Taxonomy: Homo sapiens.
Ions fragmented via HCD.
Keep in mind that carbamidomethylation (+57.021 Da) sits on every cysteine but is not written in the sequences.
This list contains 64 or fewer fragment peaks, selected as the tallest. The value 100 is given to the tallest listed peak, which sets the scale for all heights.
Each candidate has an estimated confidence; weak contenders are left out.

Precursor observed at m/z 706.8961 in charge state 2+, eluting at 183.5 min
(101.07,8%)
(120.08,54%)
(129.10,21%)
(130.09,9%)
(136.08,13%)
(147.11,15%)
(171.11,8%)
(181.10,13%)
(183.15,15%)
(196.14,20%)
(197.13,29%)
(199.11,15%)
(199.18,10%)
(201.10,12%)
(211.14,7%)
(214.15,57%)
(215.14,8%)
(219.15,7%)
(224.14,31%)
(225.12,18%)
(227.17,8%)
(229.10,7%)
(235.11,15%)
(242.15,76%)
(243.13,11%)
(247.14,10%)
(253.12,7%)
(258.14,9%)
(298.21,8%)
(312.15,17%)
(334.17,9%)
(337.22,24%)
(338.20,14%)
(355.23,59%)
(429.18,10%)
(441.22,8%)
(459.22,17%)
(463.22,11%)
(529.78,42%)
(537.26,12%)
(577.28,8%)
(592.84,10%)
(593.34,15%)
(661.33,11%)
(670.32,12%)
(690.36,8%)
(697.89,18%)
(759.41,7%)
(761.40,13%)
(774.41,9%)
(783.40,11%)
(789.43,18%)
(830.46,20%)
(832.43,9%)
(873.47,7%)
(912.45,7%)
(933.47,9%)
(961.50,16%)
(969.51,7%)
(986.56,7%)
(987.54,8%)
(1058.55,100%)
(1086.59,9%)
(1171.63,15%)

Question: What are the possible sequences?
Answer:
#1 QLLPMAEQLLEK [99%]

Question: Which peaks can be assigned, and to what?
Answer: 101.07 = a1, 129.10 = y1-H2O, 130.09 = y1-NH3, 147.11 = y1, 183.15 = LP-CO internal, 199.18 = LL-CO internal, 201.10 = PM-CO internal, 211.14 = LP internal, 214.15 = a2, 224.14 = b2-H2O, 225.12 = b2-NH3, 227.17 = LL internal, 229.10 = PM internal, 242.15 = b2, 258.14 = y2-H2O, 337.22 = b3-H2O, 338.20 = b3-NH3, 355.23 = b3, 429.18 = PMAE internal, 529.78 = y9++, 670.32 = PMAEQL internal, 697.89 = p-H2O++, 783.40 = b7, 830.46 = y7, 961.50 = y8, 1058.55 = y9, 1171.63 = y10